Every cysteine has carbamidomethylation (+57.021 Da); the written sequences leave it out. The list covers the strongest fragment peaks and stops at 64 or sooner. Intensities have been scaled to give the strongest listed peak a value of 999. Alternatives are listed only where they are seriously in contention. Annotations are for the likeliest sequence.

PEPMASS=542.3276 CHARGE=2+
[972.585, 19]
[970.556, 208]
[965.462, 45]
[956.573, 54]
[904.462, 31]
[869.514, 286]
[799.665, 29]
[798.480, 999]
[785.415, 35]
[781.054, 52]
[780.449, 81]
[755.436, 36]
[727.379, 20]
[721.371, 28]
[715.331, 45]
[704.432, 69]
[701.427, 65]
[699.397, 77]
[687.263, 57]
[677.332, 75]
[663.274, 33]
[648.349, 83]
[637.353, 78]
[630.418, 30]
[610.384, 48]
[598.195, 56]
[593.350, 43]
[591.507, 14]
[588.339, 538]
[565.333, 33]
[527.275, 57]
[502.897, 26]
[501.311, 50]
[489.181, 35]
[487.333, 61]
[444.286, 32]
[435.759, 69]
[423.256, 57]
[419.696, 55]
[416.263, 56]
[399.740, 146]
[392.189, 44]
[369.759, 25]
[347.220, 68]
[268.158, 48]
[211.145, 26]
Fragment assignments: 268.158 -> b3-H2O | 399.740 -> y8++ | 444.286 -> y4 | 501.311 -> y5 | 565.333 -> b6-H2O | 588.339 -> y6 | 701.427 -> y7 | 798.480 -> y8 | 869.514 -> y9 | 970.556 -> y10
Assignment: ITAPISGIVGR (high, 99%)
Modifications: none; Mass error: -3.8 ppm; Matched intensity: 58%

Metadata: Protease for the digest: trypsin. Measured on timsTOF Pro.